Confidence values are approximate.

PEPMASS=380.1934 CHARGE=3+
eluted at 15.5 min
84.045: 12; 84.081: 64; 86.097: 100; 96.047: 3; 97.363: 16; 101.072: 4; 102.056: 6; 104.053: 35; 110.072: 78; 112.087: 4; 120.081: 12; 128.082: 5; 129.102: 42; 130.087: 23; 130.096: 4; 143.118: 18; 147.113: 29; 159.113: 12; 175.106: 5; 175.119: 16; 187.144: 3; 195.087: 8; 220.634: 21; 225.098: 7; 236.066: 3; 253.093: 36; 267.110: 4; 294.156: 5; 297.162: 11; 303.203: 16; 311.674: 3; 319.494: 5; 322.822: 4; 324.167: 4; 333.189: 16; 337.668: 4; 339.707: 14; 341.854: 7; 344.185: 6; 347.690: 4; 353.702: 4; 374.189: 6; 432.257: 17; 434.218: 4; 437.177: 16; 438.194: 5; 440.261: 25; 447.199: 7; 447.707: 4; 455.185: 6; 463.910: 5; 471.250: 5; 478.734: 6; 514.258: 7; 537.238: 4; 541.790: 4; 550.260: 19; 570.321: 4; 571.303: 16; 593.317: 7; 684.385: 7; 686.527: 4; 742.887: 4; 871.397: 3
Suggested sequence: DHTTIMHGVK
Confidence in the match: very high
Mods: none
Elemental formula: C48H79N15O15S
Monoisotopic mass: 1137.5601 Da
Mass error: -1.5 ppm
Explained intensity: 67%
Cleavages seen: 8 of 9
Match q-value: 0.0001
From protein: Chromosomal replication initiator protein DnaA (dnaA, A1B5X3)
Position in protein: 414-423
Neutral mass: 1137.558 Da
Matched peaks: 84.081 [imm(K-NH3)], 86.097 [imm(L/I)], 104.053 [imm(M)], 110.072 [imm(H)], 129.102 [y1-H2O], 130.087 [y1-NH3], 147.113 [y1], 195.087 [internal-HG], 220.634 [y4++], 225.098 [a2], 253.093 [b2], 294.156 [internal-HGV], 303.203 [y3], 341.854 [y9+++], 374.189 [precursor-H2O+++], 437.177 [b4-H2O], 438.194 [b8-H2O++], 440.261 [y4], 447.199 [b8++], 455.185 [b4], 550.260 [b5-H2O], 571.303 [y5], 684.385 [y6]

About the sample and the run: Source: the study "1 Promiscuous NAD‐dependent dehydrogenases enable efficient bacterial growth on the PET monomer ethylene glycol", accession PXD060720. Taxonomy: Paracoccus denitrificans SD1. The sample: material: cells. Enzyme used for proteolysis: trypsin. These are HCD spectra acquired on Orbitrap Exploris 480.